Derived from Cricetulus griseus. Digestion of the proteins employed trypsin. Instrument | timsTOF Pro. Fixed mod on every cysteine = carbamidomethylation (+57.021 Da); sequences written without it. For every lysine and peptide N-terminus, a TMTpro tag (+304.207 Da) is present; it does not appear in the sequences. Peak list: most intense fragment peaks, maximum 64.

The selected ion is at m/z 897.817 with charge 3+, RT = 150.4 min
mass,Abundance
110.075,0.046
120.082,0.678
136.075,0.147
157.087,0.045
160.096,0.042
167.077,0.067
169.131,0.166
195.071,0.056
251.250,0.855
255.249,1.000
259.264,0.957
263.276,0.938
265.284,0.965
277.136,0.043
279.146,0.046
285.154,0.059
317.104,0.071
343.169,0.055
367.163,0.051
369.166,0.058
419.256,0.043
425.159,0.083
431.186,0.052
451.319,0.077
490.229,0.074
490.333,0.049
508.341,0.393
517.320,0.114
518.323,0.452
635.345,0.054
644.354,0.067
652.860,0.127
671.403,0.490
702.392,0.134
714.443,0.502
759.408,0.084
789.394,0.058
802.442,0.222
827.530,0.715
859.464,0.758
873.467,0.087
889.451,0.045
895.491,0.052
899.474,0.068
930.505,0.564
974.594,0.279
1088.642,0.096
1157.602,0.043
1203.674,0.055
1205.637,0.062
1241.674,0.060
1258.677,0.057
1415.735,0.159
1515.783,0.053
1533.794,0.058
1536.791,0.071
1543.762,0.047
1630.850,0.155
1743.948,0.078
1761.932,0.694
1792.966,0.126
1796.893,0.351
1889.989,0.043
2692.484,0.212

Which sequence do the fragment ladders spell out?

The precursor appears at m/z 897.817 with charge 3+; its neutral mass is 2690.429 Da.

From a start of water plus a proton (19.018), the y ions read from the C-terminal end:
y1 451.319: +432.301 = K(+304.21)
y2 508.341: +57.022 = G
y3 671.403: +163.062 = Y
y4 802.442: +131.039 = M
y5 859.464: +57.022 = G
y6 930.505: +71.041 = A
y 1258.677: +328.172 = an unread stretch
Last y -> MH+ (whole peptide): 1432.76 = an unread stretch

b series from the N-terminal end, starting value H+ (1.007):
b1 419.256: +418.249 = N with the terminal +304.21
b2 518.323: +99.067 = V
b4 714.443: +196.120 = maybe P + V; order not shown
b5 827.530: +113.087 = L/I
b6 974.594: +147.064 = F
b7 1088.642: +114.048 = N
b8 1203.674: +115.032 = D
b 1761.932: +558.258 = an unread stretch
b 1889.989: +128.057 = maybe Q, or A + G; order not shown

Joining the ladders at b 1203.674 and y 1258.677: 230.09 = maybe E + T, or M + V; order not shown

Reading, N- to C-terminus: NV[196.120]LFND[230.09][328.172]AGMYGK (unresolved stretches are given as masses). Any L could be I.

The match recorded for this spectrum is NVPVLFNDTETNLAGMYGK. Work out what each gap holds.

Gap 196.120 -> PV (196.121)
Gap 230.09 -> TE (230.090)
Gap 328.172 -> TNL (328.175)
The peptide's calculated mass is 2690.423 Da.

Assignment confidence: very strong
Annotated peaks: F immonium = 120.082; Y immonium = 136.075; b_1 = 419.256; y_1 = 451.319; int(LFND) = 490.229; a_2 = 490.333; y_2 = 508.341; b_2 = 518.323; y_3 = 671.403; b_4 = 714.443; y_4 = 802.442; b_5 = 827.530; y_5 = 859.464; y_6 = 930.505; b_6 = 974.594; b_7 = 1088.642; b_8 = 1203.674; y_9 = 1258.677; b_10-H2O = 1415.735; b_12-H2O = 1630.850; b_13 = 1761.932; b_15 = 1889.989